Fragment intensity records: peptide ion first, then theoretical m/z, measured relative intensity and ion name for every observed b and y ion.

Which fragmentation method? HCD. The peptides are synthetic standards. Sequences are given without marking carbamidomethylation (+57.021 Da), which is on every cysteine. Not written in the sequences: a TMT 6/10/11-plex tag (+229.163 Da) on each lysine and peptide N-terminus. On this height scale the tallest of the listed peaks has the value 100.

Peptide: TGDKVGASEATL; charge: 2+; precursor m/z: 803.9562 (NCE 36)
    132.102,"3" [y1]
    233.150,"13" [y2]
    331.218,"9" [b1]
    388.239,"4" [b2]
    503.266,"50" [b3]
    508.811,"15" [b6 2+]
    544.329,"27" [b7 2+]
    587.845,"26" [b8 2+]
    652.367,"100" [b9 2+]
    687.885,"70" [b10 2+]
    738.409,"33" [b11 2+]
    860.524,"4" [b4]
    959.593,"4" [b5]
    1087.651,"4" [b7]
    1104.646,"11" [y9]
    1174.683,"3" [b8]
    1276.695,"3" [y11]
    1303.726,"2" [b9]

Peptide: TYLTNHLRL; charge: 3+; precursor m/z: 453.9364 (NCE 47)
    132.102,"6" [y1]
    269.677,"4" [y4 2+]
    288.203,"42" [y2]
    331.218,"100" [b1]
    401.287,"20" [y3]
    494.281,"61" [b2]
    538.346,"9" [y4]
    607.365,"12" [b3]
    652.389,"5" [y5]
    708.413,"1" [b4]
    753.437,"4" [y6]

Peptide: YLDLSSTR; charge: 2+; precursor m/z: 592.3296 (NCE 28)
    175.119,"20" [y1]
    276.167,"3" [y2]
    363.199,"2" [y3]
    393.234,"13" [b1]
    450.231,"3" [y4]
    506.318,"6" [b2]
    563.315,"100" [y5]
    621.345,"99" [b3]
    678.342,"7" [y6]
    734.429,"8" [b4]
    791.426,"11" [y7]
    821.461,"10" [b5]
    908.493,"6" [b6]
    1009.540,"6" [b7]

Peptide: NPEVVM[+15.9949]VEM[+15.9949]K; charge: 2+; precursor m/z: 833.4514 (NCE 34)
    344.213,"100" [b1]
    376.276,"14" [y1]
    441.266,"3" [b2]
    523.311,"7" [y2]
    570.308,"26" [b3]
    652.354,"6" [y3]
    661.849,"4" [y9 2+]
    669.377,"25" [b4]
    751.422,"5" [y4]
    768.445,"22" [b5]
    898.458,"2" [y5]
    915.481,"4" [b6]
    997.526,"2" [y6]
    1014.549,"3" [b7]
    1143.592,"2" [b8]
    1322.690,"2" [y9]

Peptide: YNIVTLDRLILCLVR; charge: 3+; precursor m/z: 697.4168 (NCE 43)
    175.119,"100" [y1]
    274.187,"9" [y2]
    387.271,"8" [y3]
    393.234,"26" [b1]
    507.276,"91" [b2]
    521.831,"33" [y8 2+]
    547.302,"18" [y4]
    602.848,"19" [b8 2+]
    620.361,"68" [b3]
    635.887,"2" [y10 2+]
    659.390,"14" [b9 2+]
    660.386,"30" [y5]
    686.411,"3" [y11 2+]
    715.932,"20" [b10 2+]
    719.429,"35" [b4]
    735.945,"4" [y12 2+]
    772.474,"15" [b11 2+]
    773.470,"29" [y6]
    792.487,"7" [y13 2+]
    820.477,"19" [b5]
    849.508,"8" [y14 2+]
    852.489,"14" [b12 2+]
    886.554,"32" [y7]
    909.031,"2" [b13 2+]
    933.561,"4" [b6]
    958.566,"6" [b14 2+]
    1042.655,"3" [y8]
    1048.588,"14" [b7]

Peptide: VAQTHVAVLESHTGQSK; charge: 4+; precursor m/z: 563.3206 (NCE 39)
    329.239,"18" [b1]
    375.221,"9" [y5 2+]
    376.276,"28" [y1]
    383.724,"100" [b5 2+]
    400.276,"36" [b2]
    433.258,"40" [b6 2+]
    443.751,"13" [y6 2+]
    463.308,"48" [y2]
    468.777,"78" [b7 2+]
    487.267,"10" [y7 2+]
    518.311,"50" [b8 2+]
    528.334,"49" [b3]
    551.788,"8" [y8 2+]
    574.853,"12" [b9 2+]
    591.366,"15" [y3]
    608.330,"11" [y9 2+]
    629.382,"85" [b4]
    639.374,"13" [b10 2+]
    648.388,"79" [y4]
    657.864,"18" [y10 2+]
    682.890,"8" [b11 2+]
    693.383,"18" [y11 2+]
    742.917,"8" [y12 2+]
    749.435,"59" [y5]
    751.420,"4" [b12 2+]
    766.441,"28" [b5]
    865.509,"4" [b6]
    886.494,"8" [y6]
    973.526,"8" [y7]
    1102.569,"5" [y8]